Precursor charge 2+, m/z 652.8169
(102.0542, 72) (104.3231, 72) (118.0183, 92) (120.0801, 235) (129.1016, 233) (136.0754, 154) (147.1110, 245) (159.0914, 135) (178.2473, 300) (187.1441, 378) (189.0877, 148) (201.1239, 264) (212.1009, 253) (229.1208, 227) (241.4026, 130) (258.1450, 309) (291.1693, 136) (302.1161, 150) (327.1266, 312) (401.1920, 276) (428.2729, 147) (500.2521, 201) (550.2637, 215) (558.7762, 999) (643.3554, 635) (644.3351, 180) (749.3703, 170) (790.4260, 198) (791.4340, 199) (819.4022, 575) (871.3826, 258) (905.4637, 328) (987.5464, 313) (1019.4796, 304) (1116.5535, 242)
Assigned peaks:
- y1 +K, 147.1110
- y5, 643.3554
- y6 +F, 790.4260
- y7 +D, 905.4637
- y8 +N, 1019.4796
- y9 +P, 1116.5535
- y9^2, 558.7762
- b2 +TS, 189.0877
- y1-H2O, 129.1016
- y9-NH3^2, 550.2637
- a3, 258.1450
- PN internal, 212.1009
- immonium F, 120.0801
- immonium W, 159.0914
- y6 iso1, 791.4340
Interpretation: TSPNDFPNWVK - almost certain, 99%
PTMs: none
Formula: C60H85N15O18
Calculated mass: 1303.6197 Da
Precursor mass error: -0.3 ppm
Matched intensity: 51%
Bonds covered: 6 of 10
Precursor neutral mass: 1303.619 Da
Termini: one end was not made by the enzyme

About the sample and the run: Experimental condition: organism: Saccharomyces cerevisiae. The peptides result from digestion with trypsin. The peptide ions were fragmented by HCD.